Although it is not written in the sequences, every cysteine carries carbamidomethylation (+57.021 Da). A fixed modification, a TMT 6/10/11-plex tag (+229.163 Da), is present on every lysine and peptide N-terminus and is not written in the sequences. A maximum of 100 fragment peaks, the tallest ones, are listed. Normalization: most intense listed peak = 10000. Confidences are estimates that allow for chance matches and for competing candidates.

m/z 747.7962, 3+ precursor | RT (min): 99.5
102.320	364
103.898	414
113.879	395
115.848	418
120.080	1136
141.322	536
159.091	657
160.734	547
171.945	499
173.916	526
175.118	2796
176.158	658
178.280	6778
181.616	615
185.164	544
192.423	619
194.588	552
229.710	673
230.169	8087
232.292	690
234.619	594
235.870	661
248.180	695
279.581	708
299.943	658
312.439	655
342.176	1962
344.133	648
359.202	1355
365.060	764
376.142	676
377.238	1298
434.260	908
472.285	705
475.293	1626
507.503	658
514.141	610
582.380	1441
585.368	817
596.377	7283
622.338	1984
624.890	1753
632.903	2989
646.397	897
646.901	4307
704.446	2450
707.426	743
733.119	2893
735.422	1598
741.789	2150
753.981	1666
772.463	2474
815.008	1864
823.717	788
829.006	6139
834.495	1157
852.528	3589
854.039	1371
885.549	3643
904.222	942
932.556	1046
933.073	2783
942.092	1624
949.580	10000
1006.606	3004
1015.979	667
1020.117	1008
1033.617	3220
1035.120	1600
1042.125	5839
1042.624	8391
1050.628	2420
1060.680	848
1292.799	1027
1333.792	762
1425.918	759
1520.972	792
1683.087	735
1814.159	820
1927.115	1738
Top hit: FGTSIVKTPPGILLPSR
Reliability: 99%
Mods: only the fixed ones; Calculated mass: 2240.3662 Da; Error: +0.2 ppm; Explained intensity: 55%; Measured neutral mass: 2240.367 Da; Specificity: one end was not made by the enzyme; Order not fixed by the main ion series: P10-G11, P15-S16
Peak labels: y1 175.118, y3 359.202, y4 472.285, y5 585.368, y8 852.528, y9 949.580, y9^2 475.293, y10 1050.628, y11^2 704.446, y12^2 753.981, y14^2 854.039, y16^2 933.073, b1 377.238, b2 434.260, b4 622.338, b5 735.422, b6 834.495, b7^2 596.377, b8 1292.799, b8^2 646.901, b11^2 772.463, b12^2 829.006, b13^2 885.549, b14^2 942.092, y3-17 342.176, y9-17 932.556, a5 707.426, p-18^3 741.789, imm F 120.080, cleaved tag 230.169

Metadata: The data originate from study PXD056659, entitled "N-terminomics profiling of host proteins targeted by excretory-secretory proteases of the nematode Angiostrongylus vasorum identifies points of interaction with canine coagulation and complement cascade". Species listed for the study: Canis lupus familiaris and Angiostrongylus vasorum. Recorded for this sample: material: plasma (citrate); health: healthy; tmt channels: Angiostrongylus vasorum ESP-treated and PBS control, 5 dogs each; extract: post-polymer N-terminal peptides (TAILS). Protease: trypsin. Mass spectrometer: Orbitrap Fusion Lumos. Fragmentation method: HCD.